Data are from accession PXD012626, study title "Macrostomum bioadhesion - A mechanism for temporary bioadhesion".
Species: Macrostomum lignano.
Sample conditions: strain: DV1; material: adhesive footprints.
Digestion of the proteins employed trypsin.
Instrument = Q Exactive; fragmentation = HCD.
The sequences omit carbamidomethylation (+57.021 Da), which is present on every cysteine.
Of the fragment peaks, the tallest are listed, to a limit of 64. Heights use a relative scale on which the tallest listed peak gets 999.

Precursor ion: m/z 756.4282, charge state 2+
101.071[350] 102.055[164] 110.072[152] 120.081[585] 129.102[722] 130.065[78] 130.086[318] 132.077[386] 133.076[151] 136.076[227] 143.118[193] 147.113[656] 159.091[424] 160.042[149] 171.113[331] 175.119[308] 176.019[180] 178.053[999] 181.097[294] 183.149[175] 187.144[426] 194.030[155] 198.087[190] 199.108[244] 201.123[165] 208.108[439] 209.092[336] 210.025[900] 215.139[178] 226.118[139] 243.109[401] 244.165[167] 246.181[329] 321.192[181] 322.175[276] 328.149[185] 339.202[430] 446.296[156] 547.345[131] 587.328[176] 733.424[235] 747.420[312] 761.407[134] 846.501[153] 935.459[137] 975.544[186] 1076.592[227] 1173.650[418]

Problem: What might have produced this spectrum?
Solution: QPIPTELWTSIVK
Probability correct: 0.99

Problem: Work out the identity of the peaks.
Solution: 101.071 is a1+, 102.055 is imm. E, 129.102 is y1-H2O+, 130.086 is y1-NH3+, 147.113 is y1+, 159.091 is imm. W, 171.113 is internal-PT-CO, 181.097 is internal-PT-H2O, 199.108 is internal-PT, 201.123 is internal-SI, 208.108 is b2-H2O+, 209.092 is b2-NH3+, 226.118 is b2+, 246.181 is y2+, 321.192 is b3-H2O+, 322.175 is b3-NH3+, 328.149 is internal-PTE, 339.202 is b3+, 446.296 is y4+, 547.345 is y5+, 587.328 is y10++, 733.424 is y6+, 747.420 is parent-H2O++, 846.501 is y7+, 975.544 is y8+, 1076.592 is y9+, 1173.650 is y10+